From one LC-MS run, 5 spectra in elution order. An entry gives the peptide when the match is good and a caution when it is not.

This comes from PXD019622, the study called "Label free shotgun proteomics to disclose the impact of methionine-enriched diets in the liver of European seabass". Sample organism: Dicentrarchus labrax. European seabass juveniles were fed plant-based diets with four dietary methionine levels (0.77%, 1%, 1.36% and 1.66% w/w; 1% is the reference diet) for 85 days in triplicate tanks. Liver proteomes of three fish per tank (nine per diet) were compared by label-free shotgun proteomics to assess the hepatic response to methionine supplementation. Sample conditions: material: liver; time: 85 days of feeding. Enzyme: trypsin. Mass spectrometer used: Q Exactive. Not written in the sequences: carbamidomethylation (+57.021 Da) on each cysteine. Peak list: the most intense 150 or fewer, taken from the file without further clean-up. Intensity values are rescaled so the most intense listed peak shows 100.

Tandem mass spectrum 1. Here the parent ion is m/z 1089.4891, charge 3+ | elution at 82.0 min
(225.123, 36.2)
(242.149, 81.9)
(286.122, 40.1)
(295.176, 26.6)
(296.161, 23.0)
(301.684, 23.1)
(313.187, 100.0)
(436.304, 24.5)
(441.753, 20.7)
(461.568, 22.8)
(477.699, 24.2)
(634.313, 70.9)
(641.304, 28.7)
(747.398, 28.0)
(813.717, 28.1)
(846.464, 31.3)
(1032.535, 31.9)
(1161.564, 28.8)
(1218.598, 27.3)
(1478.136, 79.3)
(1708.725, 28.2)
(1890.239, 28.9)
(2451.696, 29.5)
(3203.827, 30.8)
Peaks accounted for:
313.187	b3
242.149	b2
634.313	y5
286.122	internal PGM
225.123	b2-17
1032.535	y9
846.464	y7
1161.564	y10
641.304	internal PGMVQQ
1708.725	y15
747.398	y6
1218.598	y11
295.176	b3-18
296.161	b3-17
Putative IDs:
* QLAPGMVQQMQSVCTDCNGEGEVISEKDR | 90%
Elemental formula: C130H216N40O50S4 | Theoretical neutral mass: 3265.4472 Da | Bond coverage: 9 of 28 | Protein match: DnaJ homolog subfamily A member 2 (dnaja2a, A0A8C4F5Q2) | Measured neutral mass: 3265.445 Da | Residues the ladder does not order: Q1-L2, P4-C14, T15-N18, G21-E22, S25-R29

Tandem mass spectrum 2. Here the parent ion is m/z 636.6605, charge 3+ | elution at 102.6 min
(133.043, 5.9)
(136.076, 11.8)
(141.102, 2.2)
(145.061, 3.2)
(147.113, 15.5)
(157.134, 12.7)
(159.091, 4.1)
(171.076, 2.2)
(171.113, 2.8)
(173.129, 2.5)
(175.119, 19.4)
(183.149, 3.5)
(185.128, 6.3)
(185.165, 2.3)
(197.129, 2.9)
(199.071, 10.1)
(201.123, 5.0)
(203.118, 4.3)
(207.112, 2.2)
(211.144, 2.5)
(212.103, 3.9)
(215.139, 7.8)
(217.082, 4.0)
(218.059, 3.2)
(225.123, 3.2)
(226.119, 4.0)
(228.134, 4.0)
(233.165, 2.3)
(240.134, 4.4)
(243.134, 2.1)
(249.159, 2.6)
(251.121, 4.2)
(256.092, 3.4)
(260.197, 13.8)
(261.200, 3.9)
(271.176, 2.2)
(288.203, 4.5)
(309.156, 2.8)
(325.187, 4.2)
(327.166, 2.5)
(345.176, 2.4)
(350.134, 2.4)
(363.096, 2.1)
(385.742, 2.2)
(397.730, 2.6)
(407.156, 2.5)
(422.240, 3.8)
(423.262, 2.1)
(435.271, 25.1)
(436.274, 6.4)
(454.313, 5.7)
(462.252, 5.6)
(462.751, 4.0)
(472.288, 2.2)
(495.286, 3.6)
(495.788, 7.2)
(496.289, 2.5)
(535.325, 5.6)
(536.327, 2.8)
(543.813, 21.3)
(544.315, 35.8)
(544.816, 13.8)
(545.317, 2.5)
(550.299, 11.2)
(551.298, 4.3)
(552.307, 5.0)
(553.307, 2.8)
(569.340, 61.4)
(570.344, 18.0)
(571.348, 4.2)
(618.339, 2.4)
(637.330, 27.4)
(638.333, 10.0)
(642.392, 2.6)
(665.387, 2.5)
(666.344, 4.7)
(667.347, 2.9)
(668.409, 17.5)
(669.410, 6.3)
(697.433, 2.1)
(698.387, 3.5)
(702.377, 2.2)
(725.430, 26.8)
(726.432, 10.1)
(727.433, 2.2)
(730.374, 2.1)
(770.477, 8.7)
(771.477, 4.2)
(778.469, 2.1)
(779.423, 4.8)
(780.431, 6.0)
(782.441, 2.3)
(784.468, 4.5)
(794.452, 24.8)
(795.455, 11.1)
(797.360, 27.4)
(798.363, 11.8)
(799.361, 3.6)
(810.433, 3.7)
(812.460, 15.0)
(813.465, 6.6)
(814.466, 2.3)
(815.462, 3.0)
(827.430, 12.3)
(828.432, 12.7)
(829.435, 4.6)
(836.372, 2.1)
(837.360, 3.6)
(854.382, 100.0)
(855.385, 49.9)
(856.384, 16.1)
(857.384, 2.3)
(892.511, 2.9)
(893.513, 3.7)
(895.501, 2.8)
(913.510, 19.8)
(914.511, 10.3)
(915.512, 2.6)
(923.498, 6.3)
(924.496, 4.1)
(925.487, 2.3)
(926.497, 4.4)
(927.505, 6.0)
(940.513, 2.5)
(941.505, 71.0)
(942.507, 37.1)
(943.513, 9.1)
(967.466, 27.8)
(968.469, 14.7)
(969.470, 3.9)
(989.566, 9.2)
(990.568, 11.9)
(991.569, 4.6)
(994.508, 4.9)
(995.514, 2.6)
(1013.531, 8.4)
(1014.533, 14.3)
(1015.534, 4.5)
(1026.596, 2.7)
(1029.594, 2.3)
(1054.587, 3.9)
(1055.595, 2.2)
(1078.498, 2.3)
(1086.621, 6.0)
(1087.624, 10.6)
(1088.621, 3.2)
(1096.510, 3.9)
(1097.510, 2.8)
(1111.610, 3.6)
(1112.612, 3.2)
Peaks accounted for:
854.382	y7
941.505	b9
569.340	b5
855.385	y7+i
942.507	b9+i
967.466	y8
797.360	y6
725.430	b7
435.271	y3
794.452	b8-18
913.510	a9
175.119	y1
570.344	b5+i
668.409	b6
856.384	y7+2i
812.460	b8
968.469	y8+i
157.134	internal LA-28
798.363	y6+i
550.299	y4
795.455	b8-18+i
914.511	a9+i
726.432	b7+i
199.071	internal SE-18
943.513	b9+2i
215.139	internal EL-28
813.465	b8+i
436.274	y3+i
923.498	b9-18
669.410	b6+i
185.128	internal LA
133.043	imm. C(cam)
454.313	b4
462.252	b9-18^2
784.468	a8
288.203	y2
551.298	y4+i
571.348	b5+2i
924.496	b9-18+i
217.082	internal SE
462.751	b9-18^2+i
969.470	y8+2i
1096.510	y9
1054.587	b10
799.361	y6+2i
1111.610	b11
837.360	y7-17
225.123	internal EL-18
145.061	internal GS
218.059	internal GC
1112.612	b11+i
171.113	internal LG
1097.510	y9+i
1026.596	a10
397.730	b8-18^2
915.512	a9+2i
350.134	internal SDF
857.384	y7+3i
1078.498	y9-18
814.466	b8+2i
271.176	y2-17
727.433	b7+2i
1055.595	b10+i
697.433	a7
836.372	y7-18
243.134	internal EL
363.096	internal CSD
Putative IDs:
* RLALDVGSELGCSDFIR | 99%
Elemental formula: C81H134N24O27S | Theoretical neutral mass: 1906.9571 Da | Bond coverage: 12 of 16 | Protein match: Purine nucleoside phosphorylase (pnp4b, A0A8P4GNP7) | Measured neutral mass: 1906.960 Da | Residues the ladder does not order: R1-L4, C12-S13

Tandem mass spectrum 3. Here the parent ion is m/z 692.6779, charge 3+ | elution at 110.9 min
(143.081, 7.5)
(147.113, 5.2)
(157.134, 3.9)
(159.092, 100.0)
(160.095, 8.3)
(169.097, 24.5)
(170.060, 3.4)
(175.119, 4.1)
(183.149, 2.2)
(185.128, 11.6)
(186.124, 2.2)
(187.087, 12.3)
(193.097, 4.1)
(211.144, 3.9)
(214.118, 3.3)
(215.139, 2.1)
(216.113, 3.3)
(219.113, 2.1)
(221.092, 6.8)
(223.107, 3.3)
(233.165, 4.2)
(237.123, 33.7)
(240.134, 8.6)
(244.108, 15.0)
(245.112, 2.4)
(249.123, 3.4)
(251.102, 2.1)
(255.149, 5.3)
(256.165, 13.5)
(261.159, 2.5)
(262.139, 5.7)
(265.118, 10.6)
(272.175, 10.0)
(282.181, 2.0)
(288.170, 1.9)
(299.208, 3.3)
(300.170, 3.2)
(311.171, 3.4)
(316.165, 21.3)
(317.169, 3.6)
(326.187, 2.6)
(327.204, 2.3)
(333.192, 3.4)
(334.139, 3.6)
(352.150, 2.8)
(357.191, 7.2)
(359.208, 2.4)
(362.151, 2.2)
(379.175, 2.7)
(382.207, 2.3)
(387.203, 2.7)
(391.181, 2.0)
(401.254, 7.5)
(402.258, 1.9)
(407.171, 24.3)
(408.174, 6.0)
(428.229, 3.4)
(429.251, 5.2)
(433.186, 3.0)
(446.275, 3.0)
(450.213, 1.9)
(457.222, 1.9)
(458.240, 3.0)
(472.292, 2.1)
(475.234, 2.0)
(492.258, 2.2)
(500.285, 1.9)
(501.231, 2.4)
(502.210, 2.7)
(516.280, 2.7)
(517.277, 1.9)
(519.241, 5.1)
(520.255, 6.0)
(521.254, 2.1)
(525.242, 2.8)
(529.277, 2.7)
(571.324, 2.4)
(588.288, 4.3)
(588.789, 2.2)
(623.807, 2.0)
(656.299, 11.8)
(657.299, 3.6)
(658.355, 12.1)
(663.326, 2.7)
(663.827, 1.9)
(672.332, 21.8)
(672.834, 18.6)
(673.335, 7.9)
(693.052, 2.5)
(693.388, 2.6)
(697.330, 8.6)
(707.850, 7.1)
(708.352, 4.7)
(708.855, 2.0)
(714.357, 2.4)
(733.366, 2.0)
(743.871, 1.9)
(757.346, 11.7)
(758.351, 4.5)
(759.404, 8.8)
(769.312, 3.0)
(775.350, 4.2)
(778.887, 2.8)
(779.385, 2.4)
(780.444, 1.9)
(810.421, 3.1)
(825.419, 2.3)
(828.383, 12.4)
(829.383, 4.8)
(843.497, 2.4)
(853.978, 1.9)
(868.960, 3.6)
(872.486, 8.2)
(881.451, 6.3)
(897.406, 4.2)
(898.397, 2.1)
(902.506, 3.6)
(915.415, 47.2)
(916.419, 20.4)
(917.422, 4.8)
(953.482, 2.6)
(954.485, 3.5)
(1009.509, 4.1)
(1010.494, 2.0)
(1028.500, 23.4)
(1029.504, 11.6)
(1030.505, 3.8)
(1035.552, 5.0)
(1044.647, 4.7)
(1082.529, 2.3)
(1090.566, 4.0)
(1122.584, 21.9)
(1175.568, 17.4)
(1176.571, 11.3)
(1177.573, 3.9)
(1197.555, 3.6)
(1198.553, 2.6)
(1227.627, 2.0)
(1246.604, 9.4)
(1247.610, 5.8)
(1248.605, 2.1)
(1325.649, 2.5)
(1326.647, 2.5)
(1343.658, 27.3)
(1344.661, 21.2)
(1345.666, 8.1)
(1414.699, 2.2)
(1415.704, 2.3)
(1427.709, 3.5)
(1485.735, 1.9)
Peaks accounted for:
159.092	imm. W
915.415	y8
1343.658	y12
169.097	internal AP
407.171	b3
1028.500	y9
672.332	y12^2
316.165	internal PAF
1344.661	y12+i
916.419	y8+i
672.834	y12^2+i
1175.568	y10
244.108	internal GW
256.165	internal LAA
828.383	y7
187.087	y3-18^2
656.299	y5
757.346	y6
185.128	internal LA
1029.504	y9+i
1176.571	y10+i
272.175	internal WL-28
1246.604	y11
240.134	internal AAP
160.095	imm. W+i
1345.666	y12+2i
673.335	y12^2+2i
143.081	internal AA
357.191	internal GWL
707.850	y13^2
221.092	b2
520.255	b4
408.174	b3+i
1247.610	y11+i
262.139	y2
429.251	internal PAFI
147.113	y1
519.241	y4
829.383	y7+i
917.422	y8+2i
708.352	y13^2+i
758.351	y6+i
588.288	y10^2
233.165	internal FI-28
897.406	y8-18
193.097	a2
157.134	internal LA-28
1177.573	y10+2i
1030.505	y9+2i
657.299	y5+i
317.169	internal PAF+i
311.171	internal AAAP
428.229	internal GWLA
214.118	internal AAA
216.113	internal GW-28
300.170	internal WL
778.887	y15^2
379.175	y6^2
516.280	internal PAFIS
387.203	internal APAF
663.326	y12-18^2
502.210	y4-17
261.159	internal FI
1326.647	y12-18+i
1325.649	y12-18
501.231	y4-18
245.112	internal GW+i
779.385	y15^2+i
327.204	internal LAAA
1415.704	y13+i
588.789	y10^2+i
1414.699	y13
492.258	a4
898.397	y8-17
521.254	b4+i
1248.605	y11+2i
219.113	internal AF
391.181	y3
1010.494	y9-18
733.366	b7
623.807	y11^2
708.855	y13^2+2i
1485.735	y14
663.827	y12-18^2+i
Putative IDs:
* YGWLAAAPAFISATHQEDK | 99%
Elemental formula: C96H138N24O28 | Theoretical neutral mass: 2075.0112 Da | Bond coverage: 17 of 18 | Protein match: 1,4-alpha-glucan branching enzyme (gbe1b, A0A8C4IFP1) | Measured neutral mass: 2075.012 Da | Residues the ladder does not order: Y1-G2

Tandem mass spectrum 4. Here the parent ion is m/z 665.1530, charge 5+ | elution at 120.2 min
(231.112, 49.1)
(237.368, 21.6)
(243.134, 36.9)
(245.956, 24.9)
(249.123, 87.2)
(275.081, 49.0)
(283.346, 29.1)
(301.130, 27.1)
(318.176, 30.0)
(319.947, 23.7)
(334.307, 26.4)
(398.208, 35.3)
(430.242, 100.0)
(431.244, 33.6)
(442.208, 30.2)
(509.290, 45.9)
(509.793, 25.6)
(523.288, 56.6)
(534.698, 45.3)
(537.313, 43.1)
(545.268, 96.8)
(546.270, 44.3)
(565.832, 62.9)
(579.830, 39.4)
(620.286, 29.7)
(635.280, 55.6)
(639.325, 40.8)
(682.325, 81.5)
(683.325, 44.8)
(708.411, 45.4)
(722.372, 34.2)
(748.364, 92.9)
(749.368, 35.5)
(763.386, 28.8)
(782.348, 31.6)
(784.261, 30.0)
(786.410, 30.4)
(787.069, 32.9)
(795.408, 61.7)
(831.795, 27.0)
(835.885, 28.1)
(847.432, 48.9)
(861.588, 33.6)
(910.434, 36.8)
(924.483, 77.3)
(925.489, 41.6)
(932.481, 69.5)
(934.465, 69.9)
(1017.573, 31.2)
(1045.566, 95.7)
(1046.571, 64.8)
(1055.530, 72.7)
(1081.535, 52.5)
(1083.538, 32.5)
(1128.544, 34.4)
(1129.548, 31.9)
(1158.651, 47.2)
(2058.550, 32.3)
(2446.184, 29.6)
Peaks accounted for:
430.242	y4
545.268	y5
1045.566	b8
682.325	y6
932.481	b7
1046.571	b8+i
795.408	y7
523.288	b8^2
1158.651	b9
683.325	y6+i
546.270	y5+i
639.325	internal PIYHQ
579.830	b9^2
910.434	y8
398.208	y7^2
1128.544	y10
431.244	y4+i
1129.548	y10+i
1017.573	a8
620.286	y11-17^2
763.386	y14^2
Putative IDs:
* LKEREEFLLPIYHQVAVQFADLHDTPGR | 90%
Elemental formula: C152H233N41O43 | Theoretical neutral mass: 3320.7306 Da | Bond coverage: 10 of 27 | Protein match: acetyl-CoA carboxylase (acaca, A0A8C4HG19) | Measured neutral mass: 3320.729 Da | Residues the ladder does not order: L1-F7, P10-Q14, V15-Q18, F19-A20, T25-R28

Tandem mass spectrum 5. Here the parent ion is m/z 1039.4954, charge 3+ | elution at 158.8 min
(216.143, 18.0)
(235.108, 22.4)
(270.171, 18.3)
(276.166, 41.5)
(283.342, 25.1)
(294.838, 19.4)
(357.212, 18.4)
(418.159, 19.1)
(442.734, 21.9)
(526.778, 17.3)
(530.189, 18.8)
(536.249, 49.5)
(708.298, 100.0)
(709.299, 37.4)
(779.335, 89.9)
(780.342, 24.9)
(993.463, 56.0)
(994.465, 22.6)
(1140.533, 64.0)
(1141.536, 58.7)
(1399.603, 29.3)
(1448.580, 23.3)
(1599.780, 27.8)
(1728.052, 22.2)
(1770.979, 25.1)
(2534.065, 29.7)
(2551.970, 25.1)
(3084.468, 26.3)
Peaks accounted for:
708.298	y6
779.335	y7
1140.533	y10
1141.536	y10+i
993.463	y9
536.249	y4
276.166	y2
709.299	y6+i
1399.603	b13-18
780.342	y7+i
994.465	y9+i
235.108	internal SF
Putative IDs:
* ESFSDLSNTYTTALLAYVFTLAGDMETR | 60%
* something unlisted | 40%
Measured neutral mass: 3115.464 Da